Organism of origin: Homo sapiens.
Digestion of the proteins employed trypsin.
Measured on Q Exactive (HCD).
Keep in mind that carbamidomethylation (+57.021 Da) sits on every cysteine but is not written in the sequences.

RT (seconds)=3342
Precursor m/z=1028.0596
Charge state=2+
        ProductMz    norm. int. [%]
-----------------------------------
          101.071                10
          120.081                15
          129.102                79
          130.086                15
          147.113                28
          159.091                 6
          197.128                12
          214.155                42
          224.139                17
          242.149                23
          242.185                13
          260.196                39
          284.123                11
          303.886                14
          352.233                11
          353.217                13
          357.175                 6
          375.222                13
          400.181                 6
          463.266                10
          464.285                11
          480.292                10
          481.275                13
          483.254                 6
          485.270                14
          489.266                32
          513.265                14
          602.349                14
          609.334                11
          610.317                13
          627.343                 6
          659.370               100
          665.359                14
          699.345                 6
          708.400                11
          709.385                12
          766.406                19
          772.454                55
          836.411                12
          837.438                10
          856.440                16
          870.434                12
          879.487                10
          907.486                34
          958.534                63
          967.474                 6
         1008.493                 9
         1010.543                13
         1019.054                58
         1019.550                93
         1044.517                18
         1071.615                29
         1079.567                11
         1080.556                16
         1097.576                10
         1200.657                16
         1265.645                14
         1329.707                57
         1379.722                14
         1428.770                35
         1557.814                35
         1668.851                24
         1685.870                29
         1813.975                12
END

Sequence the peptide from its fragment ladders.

For the precursor at m/z 1028.0596 in charge state 2+, the neutral mass is 2054.105 Da.

In the y series, reading runs from the C-terminus and begins at water plus a proton (19.018):
y1 147.113: +128.095 = K
y2 260.196: +113.083 = L/I
y3 375.222: +115.026 = D
y4 489.266: +114.044 = N
y5 602.349: +113.083 = L/I
y6 659.370: +57.021 = G
y7 772.454: +113.084 = L/I
y8 958.534: +186.080 = W
y9 1071.615: +113.081 = L/I
y10 1200.657: +129.042 = E
y11 1329.707: +129.050 = E
y12 1428.770: +99.063 = V
y13 1557.814: +129.044 = E
y14 1685.870: +128.056 = Q
y15 1813.975: +128.105 = K
Difference between MH+ and the last y ion: 241.14 = possibly L/I + Q (order not shown)

Stepping through the b ions from the N-terminus, beginning from a proton (1.007):
b2 242.149: +241.142 = possibly L/I + Q (order not shown)
b? 627.343: +385.194 = an open gap
b? 1097.576: +470.233 = an open gap

So far the sequence reads <241.142>KQEVEELWLGLNDLK, with masses in place of the unread parts. Mass does not tell L from I, so L stands for either.

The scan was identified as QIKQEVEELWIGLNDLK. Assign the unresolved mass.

241.142 = QI (calculated 241.143)
Whole peptide: calculated 2054.105 Da, measured 2054.105.

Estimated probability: 99%
Peak annotations: a1 = 101.07, y1-H2O = 129.10, y1-NH3 = 130.09, y1 = 147.11, imm(W) = 159.09, a2 = 214.16, b2-H2O = 224.14, b2 = 242.15, y2-H2O = 242.19, y2 = 260.20, b3-H2O = 352.23, b3-NH3 = 353.22, internal QEV = 357.18, y3 = 375.22, internal GLND = 400.18, b4-H2O = 480.29, b4-NH3 = 481.28, internal KQEV = 485.27, y4 = 489.27, y5 = 602.35, b5-H2O = 609.33, b5-NH3 = 610.32, b5 = 627.34, y6 = 659.37, y11²⁺ = 665.36, b6-H2O = 708.40, b6-NH3 = 709.39, y7 = 772.45, b7-H2O = 837.44, y15²⁺ = 907.49, y8 = 958.53, b8-NH3 = 967.47, precursor-H2O²⁺ = 1019.05, precursor-NH3²⁺ = 1019.55, y9 = 1071.62, b9-H2O = 1079.57, b9-NH3 = 1080.56, b9 = 1097.58, y10 = 1200.66, b10-H2O = 1265.65, y11 = 1329.71, b11-NH3 = 1379.72, y12 = 1428.77, y13 = 1557.81, y14-NH3 = 1668.85, y14 = 1685.87, y15 = 1813.98